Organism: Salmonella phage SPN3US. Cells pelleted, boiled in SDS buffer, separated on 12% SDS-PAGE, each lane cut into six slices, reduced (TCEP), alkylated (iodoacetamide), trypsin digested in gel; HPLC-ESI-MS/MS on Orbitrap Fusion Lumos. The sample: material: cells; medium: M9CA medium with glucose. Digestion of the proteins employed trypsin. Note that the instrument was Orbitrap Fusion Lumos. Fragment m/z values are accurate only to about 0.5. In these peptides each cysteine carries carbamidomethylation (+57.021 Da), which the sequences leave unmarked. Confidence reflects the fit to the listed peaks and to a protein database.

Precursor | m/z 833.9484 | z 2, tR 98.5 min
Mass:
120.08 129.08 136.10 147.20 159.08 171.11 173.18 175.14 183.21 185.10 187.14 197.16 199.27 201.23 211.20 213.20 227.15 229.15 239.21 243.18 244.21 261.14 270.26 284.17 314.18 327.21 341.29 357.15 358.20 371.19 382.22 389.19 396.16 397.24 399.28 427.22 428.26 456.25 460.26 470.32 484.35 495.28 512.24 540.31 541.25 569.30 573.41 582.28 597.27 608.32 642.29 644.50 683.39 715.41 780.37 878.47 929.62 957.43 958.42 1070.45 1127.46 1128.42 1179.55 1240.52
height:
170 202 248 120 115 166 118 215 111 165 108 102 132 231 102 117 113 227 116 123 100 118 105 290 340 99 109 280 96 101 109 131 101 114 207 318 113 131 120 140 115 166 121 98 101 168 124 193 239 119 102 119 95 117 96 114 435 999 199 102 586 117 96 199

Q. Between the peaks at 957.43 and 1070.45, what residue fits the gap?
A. Subtraction gives 113.02, which matches the residue mass of leucine or isoleucine (L/I) (113.08).

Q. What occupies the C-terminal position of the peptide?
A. R = arginine.

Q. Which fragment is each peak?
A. 175.14 y1 +R; 582.28 y4 +MLY; 957.43 y7 +PYD; 1070.45 y8 +L; 1127.46 y9 +G; 1240.52 y10 +L; 171.11 b2 +IG; 284.17 b3 +L; 427.22 b4 +E(me); 540.31 b5 +L; 597.27 b6 +G; 399.28 a4; 512.24 a5; 569.30 a6; 136.10 imm. Y; 428.26 b4 M+1; 958.42 y7 M+1; 1128.42 y9 M+1

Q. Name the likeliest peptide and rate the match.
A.
#1 IGLE(me)LGLPYDMLYR	highly likely, 90%

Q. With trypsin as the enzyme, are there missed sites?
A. No.

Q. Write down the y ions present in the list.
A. y1, y4, y7, y8, y9 and y10.

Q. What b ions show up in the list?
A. b2, b3, b4, b5 and b6.